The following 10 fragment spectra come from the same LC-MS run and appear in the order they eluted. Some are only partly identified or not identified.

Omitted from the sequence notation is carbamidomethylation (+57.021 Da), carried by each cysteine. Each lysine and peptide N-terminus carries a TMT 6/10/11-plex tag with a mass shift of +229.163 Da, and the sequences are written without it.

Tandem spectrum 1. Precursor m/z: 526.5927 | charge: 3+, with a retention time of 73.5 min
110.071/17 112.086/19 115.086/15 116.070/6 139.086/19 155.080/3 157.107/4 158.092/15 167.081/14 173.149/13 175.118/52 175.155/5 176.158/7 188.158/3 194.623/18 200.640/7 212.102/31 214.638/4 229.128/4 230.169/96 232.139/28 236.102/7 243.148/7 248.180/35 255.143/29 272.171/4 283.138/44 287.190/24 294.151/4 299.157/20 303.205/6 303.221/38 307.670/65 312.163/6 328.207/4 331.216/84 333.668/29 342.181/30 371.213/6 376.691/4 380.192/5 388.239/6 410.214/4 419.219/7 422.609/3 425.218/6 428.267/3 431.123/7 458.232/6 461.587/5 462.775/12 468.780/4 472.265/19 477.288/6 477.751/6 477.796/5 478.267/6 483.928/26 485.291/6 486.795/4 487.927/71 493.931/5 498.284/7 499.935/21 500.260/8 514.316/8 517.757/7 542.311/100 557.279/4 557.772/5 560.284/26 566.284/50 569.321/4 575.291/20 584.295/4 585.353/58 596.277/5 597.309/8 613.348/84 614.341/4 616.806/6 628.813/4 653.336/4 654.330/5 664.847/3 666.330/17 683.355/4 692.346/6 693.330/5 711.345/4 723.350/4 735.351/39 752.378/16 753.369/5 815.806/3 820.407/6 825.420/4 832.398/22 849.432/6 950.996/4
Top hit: TPGGAPSS[Phospho]PERGR
Assignment confidence: secure
Other candidates: none close
Calculated monoisotopic mass: 1576.7562 Da
Precursor error: +0.1 ppm
Precursor neutral mass: 1576.756 Da
Stretches of unproven order: P6-S8, P9-E10
Fragment annotation:
| m/z | ion |
|---|---|
| 112.086 | R-NH3 immonium |
| 157.107 | y1-H2O |
| 158.092 | y1-NH3 |
| 175.118 | y1 |
| 194.623 | y3 2+ |
| 212.102 | int PGG |
| 230.169 | cleaved tag |
| 232.139 | y2 |
| 283.138 | int PGGA |
| 299.157 | y5-NH3 2+ |
| 303.221 | a1 |
| 307.670 | y5 2+ |
| 331.216 | b1 |
| 342.181 | y6-H3PO4 2+ |
| 371.213 | y3-NH3 |
| 380.192 | int PGGAP |
| 388.239 | y3 |
| 428.267 | b2 |
| 485.291 | b3 |
| 493.931 | precursor-H3PO4 3+ |
| 500.260 | y4-NH3 |
| 514.316 | a4 |
| 542.311 | b4 |
| 575.291 | y12-H3PO4 2+ |
| 585.353 | a5 |
| 597.309 | y5-NH3 |
| 613.348 | b5 |
| 653.336 | b12-H3PO4 2+ |
| 683.355 | y6-H3PO4 |

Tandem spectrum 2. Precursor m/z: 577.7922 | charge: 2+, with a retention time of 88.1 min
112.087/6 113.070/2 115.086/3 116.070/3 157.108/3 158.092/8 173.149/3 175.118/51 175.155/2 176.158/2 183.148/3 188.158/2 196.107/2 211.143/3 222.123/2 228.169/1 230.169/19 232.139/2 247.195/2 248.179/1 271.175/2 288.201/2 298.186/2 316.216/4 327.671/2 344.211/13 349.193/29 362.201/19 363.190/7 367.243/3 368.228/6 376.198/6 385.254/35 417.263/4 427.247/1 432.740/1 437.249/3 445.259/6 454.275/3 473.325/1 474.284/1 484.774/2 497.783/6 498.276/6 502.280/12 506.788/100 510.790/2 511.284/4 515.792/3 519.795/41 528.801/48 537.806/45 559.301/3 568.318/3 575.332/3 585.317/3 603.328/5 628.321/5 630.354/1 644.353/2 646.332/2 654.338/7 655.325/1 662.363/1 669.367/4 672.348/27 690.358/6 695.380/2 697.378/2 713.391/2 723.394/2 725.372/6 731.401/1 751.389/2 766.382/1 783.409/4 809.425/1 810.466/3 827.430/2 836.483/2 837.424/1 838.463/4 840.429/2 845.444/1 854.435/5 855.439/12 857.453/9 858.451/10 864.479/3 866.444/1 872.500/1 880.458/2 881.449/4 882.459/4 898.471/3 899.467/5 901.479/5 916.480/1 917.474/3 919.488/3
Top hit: NTGTS[Phospho]PLR
Assignment confidence: secure
Other candidates: none close
Calculated monoisotopic mass: 1153.5695 Da
Precursor error: +0.3 ppm
Precursor neutral mass: 1153.570 Da
Stretches of unproven order: none
Fragment annotation:
| m/z | ion |
|---|---|
| 112.087 | R-NH3 immonium |
| 157.108 | y1-H2O |
| 158.092 | y1-NH3 |
| 175.118 | y1 |
| 230.169 | cleaved tag |
| 271.175 | y2-NH3 |
| 288.201 | y2 |
| 316.216 | a1 |
| 344.211 | b1 |
| 367.243 | y3-H2O |
| 368.228 | y3-NH3 |
| 385.254 | y3 |
| 417.263 | a2 |
| 427.247 | b2-H2O |
| 445.259 | b2 |
| 454.275 | y4-H3PO4 |
| 474.284 | a3 |
| 502.280 | b3 |
| 528.801 | precursor-H3PO4 2+ |
| 575.332 | a4 |
| 585.317 | b4-H2O |
| 603.328 | b4 |
| 672.348 | b5-H3PO4 |
| 713.391 | y7-H3PO4 |

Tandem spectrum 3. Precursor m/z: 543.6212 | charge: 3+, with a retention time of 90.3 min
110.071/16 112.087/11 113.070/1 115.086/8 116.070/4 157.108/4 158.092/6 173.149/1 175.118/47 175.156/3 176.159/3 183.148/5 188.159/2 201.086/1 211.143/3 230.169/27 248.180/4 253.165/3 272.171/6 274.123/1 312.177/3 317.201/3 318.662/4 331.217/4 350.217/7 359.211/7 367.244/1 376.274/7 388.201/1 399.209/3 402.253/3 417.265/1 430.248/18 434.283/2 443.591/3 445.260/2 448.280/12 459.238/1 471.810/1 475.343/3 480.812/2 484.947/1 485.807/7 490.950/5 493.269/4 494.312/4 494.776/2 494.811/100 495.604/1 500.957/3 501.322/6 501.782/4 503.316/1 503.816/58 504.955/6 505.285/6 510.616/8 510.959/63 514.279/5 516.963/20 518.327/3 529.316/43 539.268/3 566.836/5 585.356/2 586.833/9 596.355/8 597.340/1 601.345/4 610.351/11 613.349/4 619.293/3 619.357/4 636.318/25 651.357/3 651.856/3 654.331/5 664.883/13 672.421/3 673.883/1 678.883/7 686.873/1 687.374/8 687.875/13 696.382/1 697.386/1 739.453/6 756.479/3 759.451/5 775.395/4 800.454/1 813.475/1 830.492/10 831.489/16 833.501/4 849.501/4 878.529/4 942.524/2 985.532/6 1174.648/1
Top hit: EAVPLRPAS[Phospho]SHR
Assignment confidence: secure
Other candidates: none close
Calculated monoisotopic mass: 1627.8398 Da
Precursor error: +1.2 ppm
Precursor neutral mass: 1627.842 Da
Stretches of unproven order: P4-L5, P7-S9
Fragment annotation:
| m/z | ion |
|---|---|
| 110.071 | H immonium |
| 112.087 | R-NH3 immonium |
| 157.108 | y1-H2O |
| 158.092 | y1-NH3 |
| 175.118 | y1 |
| 230.169 | cleaved tag |
| 312.177 | y2 |
| 318.662 | y6-H3PO4 2+ |
| 331.217 | a1 |
| 359.211 | b1 |
| 367.244 | int PLR |
| 399.209 | y3 |
| 402.253 | a2 |
| 430.248 | b2 |
| 448.280 | b6 2+ |
| 501.322 | a3 |
| 501.782 | y9-H3PO4 2+ |
| 510.959 | precursor-H3PO4 3+ |
| 529.316 | b3 |
| 539.268 | y5-H3PO4 |
| 566.836 | b9-H3PO4 2+ |
| 586.833 | y11-H3PO4 2+ |
| 610.351 | b10-H3PO4 2+ |
| 636.318 | y6-H3PO4 |
| 678.883 | b11-H3PO4 2+ |
| 739.453 | b5 |
| 878.529 | b6-NH3 |

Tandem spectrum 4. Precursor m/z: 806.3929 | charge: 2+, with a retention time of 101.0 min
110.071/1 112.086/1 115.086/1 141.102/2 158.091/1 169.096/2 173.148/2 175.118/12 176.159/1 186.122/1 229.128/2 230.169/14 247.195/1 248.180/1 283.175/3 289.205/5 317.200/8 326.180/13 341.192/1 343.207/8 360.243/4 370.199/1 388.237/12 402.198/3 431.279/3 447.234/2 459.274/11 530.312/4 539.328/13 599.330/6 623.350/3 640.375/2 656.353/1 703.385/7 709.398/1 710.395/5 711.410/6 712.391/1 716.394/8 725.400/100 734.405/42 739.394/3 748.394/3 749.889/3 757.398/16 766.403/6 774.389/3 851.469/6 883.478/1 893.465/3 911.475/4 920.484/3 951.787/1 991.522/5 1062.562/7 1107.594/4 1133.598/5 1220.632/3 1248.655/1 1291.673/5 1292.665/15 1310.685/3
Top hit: SAAAS[Phospho]GM[Oxidation]ATPVPAR
Assignment confidence: secure
Other candidates: none close
Calculated monoisotopic mass: 1610.7690 Da
Precursor error: +1.4 ppm
Precursor neutral mass: 1610.771 Da
Stretches of unproven order: S5-M7, P10-V11, P12-A13
Fragment annotation:
| m/z | ion |
|---|---|
| 112.086 | R-NH3 immonium |
| 158.091 | y1-NH3 |
| 175.118 | y1 |
| 229.128 | y2-NH3 |
| 230.169 | cleaved tag |
| 289.205 | a1 |
| 317.200 | b1 |
| 326.180 | y3-NH3 |
| 343.207 | y3 |
| 360.243 | a2 |
| 388.237 | b2 |
| 431.279 | a3 |
| 459.274 | b3 |
| 530.312 | b4 |
| 539.328 | y5 |
| 599.330 | b5-H3PO4 |
| 623.350 | y6-NH3 |
| 640.375 | y6 |
| 656.353 | b6-H3PO4 |
| 711.410 | y7 |
| 757.398 | precursor-H3PO4 2+ |
| 774.389 | precursor-CH4SO 2+ |
| 851.469 | y9-CH4SO |

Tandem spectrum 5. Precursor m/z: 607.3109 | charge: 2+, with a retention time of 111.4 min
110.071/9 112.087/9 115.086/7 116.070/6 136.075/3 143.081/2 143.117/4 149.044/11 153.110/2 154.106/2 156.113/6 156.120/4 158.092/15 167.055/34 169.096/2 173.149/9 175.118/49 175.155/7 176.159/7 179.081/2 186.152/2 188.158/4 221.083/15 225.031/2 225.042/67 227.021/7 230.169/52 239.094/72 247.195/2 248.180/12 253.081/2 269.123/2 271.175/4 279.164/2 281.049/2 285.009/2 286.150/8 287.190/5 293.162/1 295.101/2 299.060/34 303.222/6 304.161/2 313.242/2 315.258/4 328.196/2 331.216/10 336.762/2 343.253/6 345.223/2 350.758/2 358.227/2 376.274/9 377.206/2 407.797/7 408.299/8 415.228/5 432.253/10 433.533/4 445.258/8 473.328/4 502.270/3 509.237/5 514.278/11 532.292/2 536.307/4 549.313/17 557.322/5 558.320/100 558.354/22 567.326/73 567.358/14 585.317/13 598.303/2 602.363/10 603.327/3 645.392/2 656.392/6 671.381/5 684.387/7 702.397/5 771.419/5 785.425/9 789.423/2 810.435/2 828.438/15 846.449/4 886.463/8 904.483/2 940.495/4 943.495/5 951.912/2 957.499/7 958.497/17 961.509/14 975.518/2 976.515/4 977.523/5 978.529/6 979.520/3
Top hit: TNS[Phospho]AVSGLR
Assignment confidence: secure
Other candidates: none close
Calculated monoisotopic mass: 1212.6067 Da
Precursor error: +0.5 ppm
Precursor neutral mass: 1212.607 Da
Stretches of unproven order: A4-V5, G7-L8
Fragment annotation:
| m/z | ion |
|---|---|
| 112.087 | R-NH3 immonium |
| 158.092 | y1-NH3 |
| 175.118 | y1 |
| 230.169 | cleaved tag |
| 271.175 | y2-NH3 |
| 303.222 | a1 |
| 328.196 | y3-NH3 |
| 331.216 | b1 |
| 345.223 | y3 |
| 415.228 | y4-NH3 |
| 432.253 | y4 |
| 445.258 | b2 |
| 514.278 | b3-H3PO4 |
| 558.320 | precursor-H3PO4 2+ |
| 585.317 | b4-H3PO4 |
| 598.303 | precursor-H2O 2+ |
| 602.363 | y6 |
| 671.381 | y7-H3PO4 |
| 684.387 | b5-H3PO4 |
| 771.419 | b6-H3PO4 |
| 785.425 | y8-H3PO4 |
| 828.438 | b7-H3PO4 |

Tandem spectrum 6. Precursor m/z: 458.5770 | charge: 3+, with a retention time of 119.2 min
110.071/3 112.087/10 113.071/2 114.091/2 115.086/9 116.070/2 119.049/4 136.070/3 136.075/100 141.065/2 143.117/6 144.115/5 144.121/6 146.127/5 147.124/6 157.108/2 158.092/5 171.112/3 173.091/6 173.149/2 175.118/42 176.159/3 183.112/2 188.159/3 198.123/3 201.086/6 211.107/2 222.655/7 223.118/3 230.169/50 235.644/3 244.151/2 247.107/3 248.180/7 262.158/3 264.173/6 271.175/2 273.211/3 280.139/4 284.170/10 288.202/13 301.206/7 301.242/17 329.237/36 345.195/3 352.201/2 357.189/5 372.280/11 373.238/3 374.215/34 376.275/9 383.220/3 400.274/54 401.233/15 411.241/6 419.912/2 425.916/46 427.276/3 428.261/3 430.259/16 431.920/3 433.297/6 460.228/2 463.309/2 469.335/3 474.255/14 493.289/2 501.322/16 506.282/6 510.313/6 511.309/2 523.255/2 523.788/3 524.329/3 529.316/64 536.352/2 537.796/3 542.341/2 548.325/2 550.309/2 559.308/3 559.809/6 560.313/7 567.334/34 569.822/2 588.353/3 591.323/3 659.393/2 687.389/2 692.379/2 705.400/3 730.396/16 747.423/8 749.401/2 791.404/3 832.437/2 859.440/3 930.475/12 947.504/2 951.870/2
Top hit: VAEYGT[Phospho]RLR
Assignment confidence: secure
Other candidates: none close
Calculated monoisotopic mass: 1372.7067 Da
Precursor error: +1.8 ppm
Precursor neutral mass: 1372.709 Da
Stretches of unproven order: none
Fragment annotation:
| m/z | ion |
|---|---|
| 112.087 | R-NH3 immonium |
| 136.075 | Y immonium |
| 157.108 | y1-H2O |
| 158.092 | y1-NH3 |
| 173.091 | int AE-CO |
| 175.118 | y1 |
| 201.086 | int AE |
| 222.655 | y3 2+ |
| 230.169 | cleaved tag |
| 264.173 | y4-H3PO4 2+ |
| 271.175 | y2-NH3 |
| 288.202 | y2 |
| 301.242 | a1 |
| 329.237 | b1 |
| 372.280 | a2 |
| 374.215 | y6-H3PO4 2+ |
| 400.274 | b2 |
| 425.916 | precursor-H3PO4 3+ |
| 427.276 | y3-NH3 |
| 474.255 | y8-H3PO4 2+ |
| 501.322 | a3 |
| 511.309 | b3-H2O |
| 529.316 | b3 |
| 692.379 | b4 |
| 747.423 | y6-H3PO4 |
| 749.401 | b5 |
| 832.437 | b6-H3PO4 |
| 947.504 | y8-H3PO4 |

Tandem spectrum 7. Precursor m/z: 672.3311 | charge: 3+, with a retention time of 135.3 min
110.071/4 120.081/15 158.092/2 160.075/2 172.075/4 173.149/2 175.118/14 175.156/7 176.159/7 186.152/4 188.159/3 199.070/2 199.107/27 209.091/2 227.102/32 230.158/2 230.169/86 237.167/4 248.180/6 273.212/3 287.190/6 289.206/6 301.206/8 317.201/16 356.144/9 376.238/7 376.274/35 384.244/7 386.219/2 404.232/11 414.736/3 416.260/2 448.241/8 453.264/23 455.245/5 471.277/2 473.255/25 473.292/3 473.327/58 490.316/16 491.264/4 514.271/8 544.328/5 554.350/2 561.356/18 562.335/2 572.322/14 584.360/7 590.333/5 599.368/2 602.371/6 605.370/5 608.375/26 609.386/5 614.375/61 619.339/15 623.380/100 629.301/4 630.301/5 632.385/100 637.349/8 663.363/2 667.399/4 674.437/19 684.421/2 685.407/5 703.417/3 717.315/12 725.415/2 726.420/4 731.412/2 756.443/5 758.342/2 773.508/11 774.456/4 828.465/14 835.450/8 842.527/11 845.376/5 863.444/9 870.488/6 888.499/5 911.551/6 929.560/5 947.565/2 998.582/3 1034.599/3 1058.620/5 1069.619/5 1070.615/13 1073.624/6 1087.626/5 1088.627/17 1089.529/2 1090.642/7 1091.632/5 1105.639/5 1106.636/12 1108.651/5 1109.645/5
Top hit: GPSPS[Phospho]PEPEPEEPK
Assignment confidence: uncertain
Other candidates: GPS[Phospho]PSPEPEPEEPK [uncertain]
Too few site-determining ions to place the modification firmly.
Precursor neutral mass: 2013.971 Da
Fragment annotation (best match):
| m/z | ion |
|---|---|
| 230.169 | cleaved tag |
| 237.167 | y2 2+ |
| 287.190 | b1 |
| 376.274 | y1 |
| 384.244 | b2 |
| 414.736 | y5 2+ |
| 453.264 | b3-H2O |
| 471.277 | b3 |
| 473.327 | y2 |
| 584.360 | y3-H2O |
| 602.371 | y3 |
| 637.349 | b5-H3PO4 |
| 717.315 | b5-H2O |
| 731.412 | y4 |
| 828.465 | y5 |
| 863.444 | b7-H3PO4 |
| 1089.529 | b9-H3PO4 |

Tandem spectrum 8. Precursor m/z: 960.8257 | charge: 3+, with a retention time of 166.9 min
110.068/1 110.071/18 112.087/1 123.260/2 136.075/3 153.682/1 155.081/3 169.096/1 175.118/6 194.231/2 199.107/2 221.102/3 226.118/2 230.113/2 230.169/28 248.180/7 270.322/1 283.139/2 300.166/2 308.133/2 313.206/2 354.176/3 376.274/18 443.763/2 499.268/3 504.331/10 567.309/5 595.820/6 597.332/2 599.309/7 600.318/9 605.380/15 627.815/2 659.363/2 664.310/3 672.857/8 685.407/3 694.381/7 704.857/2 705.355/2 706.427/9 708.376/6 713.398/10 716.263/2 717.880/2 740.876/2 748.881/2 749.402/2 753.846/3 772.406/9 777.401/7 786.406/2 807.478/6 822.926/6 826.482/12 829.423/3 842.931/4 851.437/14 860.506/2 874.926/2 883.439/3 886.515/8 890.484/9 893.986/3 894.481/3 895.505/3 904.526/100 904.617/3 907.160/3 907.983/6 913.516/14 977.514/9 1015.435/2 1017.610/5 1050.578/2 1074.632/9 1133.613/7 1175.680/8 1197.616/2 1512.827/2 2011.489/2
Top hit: M[Oxidation]GETILSHT[Phospho]GPGAQTGIPTTTQK
Assignment confidence: probable
Other candidates: M[Oxidation]GETILS[Phospho]HTGPGAQTGIPTTTQK [outside chance]
Too few site-determining ions to place the modification firmly.
Calculated monoisotopic mass: 2879.4506 Da
Precursor error: +1.6 ppm
Precursor neutral mass: 2879.455 Da
Stretches of unproven order: M1-T4, H8-G12, A13-Q14
Fragment annotation (best match):
| m/z | ion |
|---|---|
| 110.071 | H immonium |
| 155.081 | int GP |
| 199.107 | int PT |
| 226.118 | int PGA |
| 230.113 | int QT |
| 230.169 | cleaved tag |
| 283.139 | int GPGA |
| 354.176 | int PGAQ |
| 376.274 | y1 |
| 443.763 | y6-H2O 2+ |
| 499.268 | b3-CH4SO |
| 504.331 | y2 |
| 599.309 | b9-H3PO4 2+ |
| 600.318 | b4-CH4SO |
| 605.380 | y3 |
| 627.815 | b10-H3PO4 2+ |
| 664.310 | b4 |
| 704.857 | b12-H3PO4 2+ |
| 705.355 | b12-H3PO4 2+ 13C |
| 706.427 | y4 |
| 713.398 | b5-CH4SO |
| 749.402 | a5 |
| 753.846 | b12 2+ |
| 777.401 | b5 |
| 807.478 | y5 |
| 826.482 | b6-CH4SO |
| 883.439 | b16-H3PO4 2+ |
| 886.515 | y6-H2O |
| 890.484 | b6 |
| 904.526 | y6 |
| 913.516 | b7-CH4SO |
| 977.514 | b7 |
| 1017.610 | y7 |
| 1050.578 | b8-CH4SO |
| 1074.632 | y8 |
| 1175.680 | y9 |
| 1197.616 | b9-H3PO4 |

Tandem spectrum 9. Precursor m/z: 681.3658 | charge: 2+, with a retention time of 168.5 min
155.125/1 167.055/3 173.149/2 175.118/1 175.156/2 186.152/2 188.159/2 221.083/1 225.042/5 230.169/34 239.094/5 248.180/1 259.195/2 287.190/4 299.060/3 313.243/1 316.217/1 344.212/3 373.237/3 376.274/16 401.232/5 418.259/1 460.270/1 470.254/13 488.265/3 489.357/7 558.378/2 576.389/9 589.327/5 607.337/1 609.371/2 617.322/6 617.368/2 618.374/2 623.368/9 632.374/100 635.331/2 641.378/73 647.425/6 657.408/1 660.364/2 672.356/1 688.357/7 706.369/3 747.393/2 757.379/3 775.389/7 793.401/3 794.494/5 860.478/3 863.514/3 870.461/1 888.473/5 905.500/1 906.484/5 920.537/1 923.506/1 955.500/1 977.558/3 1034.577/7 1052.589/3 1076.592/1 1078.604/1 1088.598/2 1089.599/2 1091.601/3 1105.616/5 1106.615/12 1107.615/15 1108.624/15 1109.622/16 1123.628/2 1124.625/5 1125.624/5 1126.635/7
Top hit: GGGS[Phospho]FASLK
Assignment confidence: secure
Other candidates: none close
Calculated monoisotopic mass: 1360.7158 Da
Precursor error: +0.9 ppm
Precursor neutral mass: 1360.717 Da
Stretches of unproven order: none
Fragment annotation:
| m/z | ion |
|---|---|
| 230.169 | cleaved tag |
| 259.195 | a1 |
| 287.190 | b1 |
| 316.217 | a2 |
| 344.212 | b2 |
| 373.237 | a3 |
| 376.274 | y1 |
| 401.232 | b3 |
| 470.254 | b4-H3PO4 |
| 489.357 | y2 |
| 558.378 | y3-H2O |
| 576.389 | y3 |
| 617.322 | b5-H3PO4 |
| 632.374 | precursor-H3PO4 2+ |
| 647.425 | y4 |
| 672.356 | precursor-H2O 2+ |
| 688.357 | b6-H3PO4 |
| 775.389 | b7-H3PO4 |
| 794.494 | y5 |
| 863.514 | y6-H3PO4 |
| 888.473 | b8-H3PO4 |
| 920.537 | y7-H3PO4 |
| 977.558 | y8-H3PO4 |

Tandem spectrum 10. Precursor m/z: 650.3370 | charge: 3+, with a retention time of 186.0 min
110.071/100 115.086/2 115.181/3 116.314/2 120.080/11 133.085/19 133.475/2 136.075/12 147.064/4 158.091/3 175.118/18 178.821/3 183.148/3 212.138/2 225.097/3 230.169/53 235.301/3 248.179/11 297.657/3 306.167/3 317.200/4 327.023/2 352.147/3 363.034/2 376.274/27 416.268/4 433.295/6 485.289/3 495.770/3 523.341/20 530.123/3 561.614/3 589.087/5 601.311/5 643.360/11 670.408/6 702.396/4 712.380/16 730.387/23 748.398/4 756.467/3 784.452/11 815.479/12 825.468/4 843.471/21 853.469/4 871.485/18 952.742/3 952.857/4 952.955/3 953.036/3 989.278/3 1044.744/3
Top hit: SVSGTSLHS[Phospho]NFFK
Assignment confidence: uncertain
Other candidates: SVS[Phospho]GTSLHSNFFK [outside chance]; SVSGT[Phospho]SLHSNFFK [outside chance]; SVSGTS[Phospho]LHSNFFK [outside chance]
Too few site-determining ions to place the modification firmly.
Precursor neutral mass: 1947.989 Da
Fragment annotation (best match):
| m/z | ion |
|---|---|
| 110.071 | H immonium |
| 120.080 | F immonium |
| 230.169 | cleaved tag |
| 317.200 | b1 |
| 376.274 | y1 |
| 416.268 | b2 |
| 485.289 | b3-H2O |
| 495.770 | y6-H3PO4 2+ |
| 523.341 | y2 |
| 643.360 | b5-H2O |
| 670.408 | y3 |
| 730.387 | b6-H2O |
| 748.398 | b6 |
| 784.452 | y4 |
| 843.471 | b7-H2O |
| 853.469 | y5-H3PO4 |

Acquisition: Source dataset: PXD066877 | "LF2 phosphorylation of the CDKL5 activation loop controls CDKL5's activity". The origin of the sample is Chlamydomonas reinhardtii. The study asks how the kinase CDKL5 (LF5) is activated by LF2 and how its loss changes cilia in Chlamydomonas. Purified flagella from wild type and lf5 mutant cells, along with CDKL5 mutant and rescued strains, were compared by TMT-labelled proteomics and phosphoproteomics. Each run holds a TMT mix of several strains. Conditions of this sample: method: TMT 6-plex, Q Exactive Plus. The digestion used trypsin. The technique used to fragment the peptides was HCD.